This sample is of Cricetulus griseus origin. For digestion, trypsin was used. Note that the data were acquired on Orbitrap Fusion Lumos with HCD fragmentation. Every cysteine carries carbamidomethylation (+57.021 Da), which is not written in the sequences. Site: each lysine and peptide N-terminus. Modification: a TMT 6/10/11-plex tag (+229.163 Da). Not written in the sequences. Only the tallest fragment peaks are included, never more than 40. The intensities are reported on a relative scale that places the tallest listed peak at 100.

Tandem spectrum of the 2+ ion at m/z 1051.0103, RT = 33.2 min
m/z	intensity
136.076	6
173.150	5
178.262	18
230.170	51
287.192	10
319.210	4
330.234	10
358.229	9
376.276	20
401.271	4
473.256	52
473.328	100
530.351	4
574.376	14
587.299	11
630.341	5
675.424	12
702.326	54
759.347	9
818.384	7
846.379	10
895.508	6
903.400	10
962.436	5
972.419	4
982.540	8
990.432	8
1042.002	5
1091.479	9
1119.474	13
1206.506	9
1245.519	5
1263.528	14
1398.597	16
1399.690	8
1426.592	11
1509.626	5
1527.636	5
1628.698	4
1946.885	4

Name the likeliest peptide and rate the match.
GADNDGSGSESGYTTPK
Match probability: 0.99

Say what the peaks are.
376.276 y1+; 473.328 y2+; 574.376 y3+; 675.424 y4+; 895.508 y6+; 982.540 y7+; 1399.690 y12+; 287.192 b1+; 358.229 b2+; 473.256 b3+; 587.299 b4+; 702.326 b5+; 759.347 b6+; 846.379 b7+; 903.400 b8+; 990.432 b9+; 1119.474 b10+; 1206.506 b11+; 1263.528 b12+; 1426.592 b13+; 1527.636 b14+; 1628.698 b15+; 972.419 b9-H2O+; 1245.519 b12-H2O+; 1509.626 b14-H2O+; 330.234 a2+; 818.384 a7+; 962.436 a9+; 1091.479 a10+; 1398.597 a13+; 1042.002 precursor-H2O++; 136.076 immonium Y; 230.170 whole tag

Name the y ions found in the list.
y1, y2, y3, y4, y6, y7 and y12.